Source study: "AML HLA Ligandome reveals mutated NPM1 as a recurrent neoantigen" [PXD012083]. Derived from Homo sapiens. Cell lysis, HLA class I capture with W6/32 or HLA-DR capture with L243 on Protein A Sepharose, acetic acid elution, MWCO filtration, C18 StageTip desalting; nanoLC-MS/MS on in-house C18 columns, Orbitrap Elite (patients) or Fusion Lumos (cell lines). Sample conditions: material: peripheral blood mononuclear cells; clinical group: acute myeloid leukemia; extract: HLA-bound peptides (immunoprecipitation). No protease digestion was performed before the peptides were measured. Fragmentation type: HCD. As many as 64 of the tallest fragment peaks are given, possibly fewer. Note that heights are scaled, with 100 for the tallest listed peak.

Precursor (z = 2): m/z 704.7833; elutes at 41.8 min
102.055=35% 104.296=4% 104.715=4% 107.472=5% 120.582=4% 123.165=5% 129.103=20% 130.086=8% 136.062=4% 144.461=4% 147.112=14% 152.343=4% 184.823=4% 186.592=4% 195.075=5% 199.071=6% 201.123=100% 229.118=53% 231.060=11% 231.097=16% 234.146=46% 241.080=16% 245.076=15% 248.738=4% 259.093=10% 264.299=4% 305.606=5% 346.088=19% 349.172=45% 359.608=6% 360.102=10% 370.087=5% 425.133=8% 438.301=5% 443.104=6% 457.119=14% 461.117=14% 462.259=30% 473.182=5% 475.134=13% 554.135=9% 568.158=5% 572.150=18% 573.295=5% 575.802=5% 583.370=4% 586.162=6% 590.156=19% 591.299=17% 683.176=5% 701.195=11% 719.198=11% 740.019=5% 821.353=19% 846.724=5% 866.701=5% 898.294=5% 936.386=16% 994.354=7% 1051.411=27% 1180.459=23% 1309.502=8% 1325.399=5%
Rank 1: VEEDDDDELDSK
Chance of being right: 99%
Modified residues: none
Molecular formula: C55H85N13O30
Theoretical neutral mass: 1407.5525 Da
Precursor error: -0.3 ppm
Share of listed intensity explained: 72%
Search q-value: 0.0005
Source protein: Rho GDP-dissociation inhibitor 2 (ARHGDIB, P52566)
Taxon: Homo sapiens
Precursor neutral mass: 1407.552 Da
Fragment annotation: 102.055 = imm E, 129.103 = y1-H2O, 130.086 = y1-NH3, 147.112 = y1, 201.123 = a2, 229.118 = b2, 231.060 = internal DD, 231.097 = internal EE-CO, 234.146 = y2, 241.080 = internal EE-H2O, 245.076 = internal ED, 259.093 = internal EE, 346.088 = internal DDD, 349.172 = y3, 360.102 = internal EDD, 461.117 = internal DDDD, 462.259 = y4, 473.182 = b4, 475.134 = internal EDDD, 573.295 = y5-H2O, 591.299 = y5, 821.353 = y7, 936.386 = y8, 1051.411 = y9, 1180.459 = y10, 1309.502 = y11